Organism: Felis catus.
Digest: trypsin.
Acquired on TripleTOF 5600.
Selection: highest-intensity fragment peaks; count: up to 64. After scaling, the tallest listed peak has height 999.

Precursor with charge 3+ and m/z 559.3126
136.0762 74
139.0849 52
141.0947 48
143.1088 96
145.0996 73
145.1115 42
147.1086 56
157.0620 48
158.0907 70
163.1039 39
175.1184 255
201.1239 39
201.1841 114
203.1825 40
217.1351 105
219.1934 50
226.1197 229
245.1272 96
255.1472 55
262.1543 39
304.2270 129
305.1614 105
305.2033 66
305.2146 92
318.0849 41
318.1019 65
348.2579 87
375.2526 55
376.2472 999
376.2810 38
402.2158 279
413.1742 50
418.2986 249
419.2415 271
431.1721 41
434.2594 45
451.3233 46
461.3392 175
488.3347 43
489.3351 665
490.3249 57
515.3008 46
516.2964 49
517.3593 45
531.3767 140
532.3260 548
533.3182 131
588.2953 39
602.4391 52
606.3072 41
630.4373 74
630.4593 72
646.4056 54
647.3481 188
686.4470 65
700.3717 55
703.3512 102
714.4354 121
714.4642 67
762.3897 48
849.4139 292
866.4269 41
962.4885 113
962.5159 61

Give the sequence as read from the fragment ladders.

From precursor m/z 559.3126 and charge 3+, the neutral mass comes to 1674.916 Da.

Beginning at water plus a proton (19.018), read the y ions from the C-terminus:
y1 175.1184: +156.1006 = R
y3 419.2415: +244.1231 = a gap, perhaps F + P, or L/I + M
y4 532.3260: +113.0845 = L/I
y5 647.3481: +115.0221 = D
y6 762.3897: +115.0416 = D
y7 849.4139: +87.0242 = S
y8 962.4885: +113.0746 = L/I
Subtract the last y ion from the whole peptide (MH+): 713.43 = a gap that this step does not resolve

b series (read from the N-terminus; start 1.007, a proton):
b1 376.2472: +375.2399 = A with the terminal +304.21
b2 489.3351: +113.0879 = L/I
b4 714.4354: +225.1003 = a gap, perhaps P + Q

Sequence with mass gaps: [+304.2054]-AL(225.1003 Da)LSDDL(244.1231 Da)R. Read L as L or I.

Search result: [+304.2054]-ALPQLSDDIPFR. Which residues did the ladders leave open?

225.1003 Da is PQ, whose residues add up to 225.111.
244.1231 Da is PF, whose residues add up to 244.121.
The peptide's calculated mass is 1674.925 Da.

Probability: 0.99
Fragment assignments:
y1-NH3+ 158.09
y1+ 175.12
int(LS) 201.12
int(PF-CO) 217.14
int(PQ) 226.12
int(PF) 245.13
y2-NH3+ 305.16
whole tag 305.21
a1+ 348.26
b1+ 376.25
y3-NH3+ 402.22
y3+ 419.24
a2+ 461.34
b2+ 489.34
y4-NH3+ 515.30
y4+ 532.33
y5+ 647.35
a4+ 686.45
b4+ 714.44
y6+ 762.39
y7+ 849.41
y8+ 962.49